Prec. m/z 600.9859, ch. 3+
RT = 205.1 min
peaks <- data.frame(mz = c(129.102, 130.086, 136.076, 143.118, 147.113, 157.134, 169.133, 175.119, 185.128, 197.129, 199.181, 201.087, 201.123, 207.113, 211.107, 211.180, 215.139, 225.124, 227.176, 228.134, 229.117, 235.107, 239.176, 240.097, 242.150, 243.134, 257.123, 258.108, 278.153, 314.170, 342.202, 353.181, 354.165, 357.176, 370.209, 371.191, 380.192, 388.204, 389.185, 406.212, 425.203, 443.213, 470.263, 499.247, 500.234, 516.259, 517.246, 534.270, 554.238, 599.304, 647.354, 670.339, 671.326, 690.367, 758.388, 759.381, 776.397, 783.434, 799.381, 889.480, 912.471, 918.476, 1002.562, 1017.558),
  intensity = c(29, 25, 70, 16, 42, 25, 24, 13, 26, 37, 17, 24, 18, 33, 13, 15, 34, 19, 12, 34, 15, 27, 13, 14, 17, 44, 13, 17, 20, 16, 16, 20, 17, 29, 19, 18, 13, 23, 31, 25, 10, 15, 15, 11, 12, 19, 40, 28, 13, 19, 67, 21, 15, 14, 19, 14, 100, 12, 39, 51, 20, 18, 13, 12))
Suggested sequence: VQELEAELLELQQMK - high, 99%
Modified residues: none
Molecular formula: C78H133N19O27S
Organism: Homo sapiens
Order not fixed by the main ion series: V1-Q2
Labelled peaks:
* 776.397 = y6
* 647.354 = y5
* 889.480 = y7
* 243.134 = internal EL
* 147.113 = y1
* 517.246 = y4-NH3
* 799.381 = b7
* 215.139 = internal EL-CO
* 228.134 = b2
* 389.185 = y3-NH3
* 357.176 = b3
* 129.102 = y1-H2O
* 534.270 = y4
* 406.212 = y3
* 130.086 = y1-NH3
* 201.087 = internal EA
* 388.204 = y3-H2O
* 670.339 = b6
* 912.471 = b8
* 353.181 = internal QEL-H2O
* 278.153 = y2
* 758.388 = y6-H2O
* 225.124 = internal EL-H2O
* 370.209 = internal LQQ
* 516.259 = y4-H2O
* 599.304 = b5
* 371.191 = internal QEL
* 199.181 = internal LL-CO
* 258.108 = internal QE
* 242.150 = internal LQ
* 314.170 = internal LEA
* 470.263 = b4
* 443.213 = internal ELEA
* 240.097 = internal QE-H2O
* 257.123 = internal QQ
* 1002.562 = y8
* 211.107 = b2-NH3
* 380.192 = y6-NH3^2
* 500.234 = internal QELE
* 227.176 = internal LL
* 499.247 = internal ELQQ

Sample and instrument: This sample is of Homo sapiens origin. Sample details: material: cell line; strain: OVKATE. The digestion used trypsin. Fragmentation technique: HCD.